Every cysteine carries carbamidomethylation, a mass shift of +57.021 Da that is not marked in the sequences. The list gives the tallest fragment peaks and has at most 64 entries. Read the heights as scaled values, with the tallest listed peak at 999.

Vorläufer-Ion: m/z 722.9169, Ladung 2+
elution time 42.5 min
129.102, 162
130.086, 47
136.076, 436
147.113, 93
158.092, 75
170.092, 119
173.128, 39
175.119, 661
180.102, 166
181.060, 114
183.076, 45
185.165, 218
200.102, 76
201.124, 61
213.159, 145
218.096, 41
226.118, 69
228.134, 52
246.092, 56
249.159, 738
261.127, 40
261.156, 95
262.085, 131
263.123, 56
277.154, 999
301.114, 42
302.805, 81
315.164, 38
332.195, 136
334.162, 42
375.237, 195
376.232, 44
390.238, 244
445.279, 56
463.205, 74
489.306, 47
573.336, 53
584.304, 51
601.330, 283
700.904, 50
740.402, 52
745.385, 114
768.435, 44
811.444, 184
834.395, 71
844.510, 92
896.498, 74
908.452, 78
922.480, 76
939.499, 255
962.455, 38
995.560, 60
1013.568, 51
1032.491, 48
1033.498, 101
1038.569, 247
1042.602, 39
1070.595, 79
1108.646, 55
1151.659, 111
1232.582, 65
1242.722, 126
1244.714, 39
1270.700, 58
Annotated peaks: imm(Y) at 136.076, y(1)-17 at 158.092, internal TV-28 at 173.128, y(1) at 175.119, internal IV-28 at 185.165, internal QA at 200.102, internal TV at 201.124, internal IV at 213.159, internal VQ at 228.134, a(2) at 249.159, b(2) at 277.154, y(3) at 375.237, b(3) at 390.238, b(4) at 489.306, y(5)-17 at 584.304, y(5) at 601.330, y(6)-17 at 740.402, y(7)-17 at 811.444, b(7) at 844.510, y(8)-17 at 939.499, y(9)-17 at 1038.569, a(9) at 1042.602, b(9) at 1070.595, y(10)-17 at 1151.659
Top candidate: LYIVQARPETVR
Certainty: secure
Calculated monoisotopic mass: 1443.8198 Da
Bond coverage: 6 of 11
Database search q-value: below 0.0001
Source protein: Phosphoenolpyruvate synthase (ppsA, B4EX56)
Position in protein: 331-342
Apparently also in the isolation window: NM[Oxidation]NYYGDGAIANK/2 at m/z 723.82, with y(1) at 147.113, y(2) at 261.156, b(2) at 262.085, y(3) at 332.195, y(4) at 445.279, y(6) at 573.336, y(8) at 745.385, y(9) at 908.452

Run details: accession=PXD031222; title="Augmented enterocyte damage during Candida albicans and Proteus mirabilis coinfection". The study's record names Candida albicans and Proteus mirabilis HI4320. Cleaved with trypsin. What were the spectra measured on? Q Exactive HF.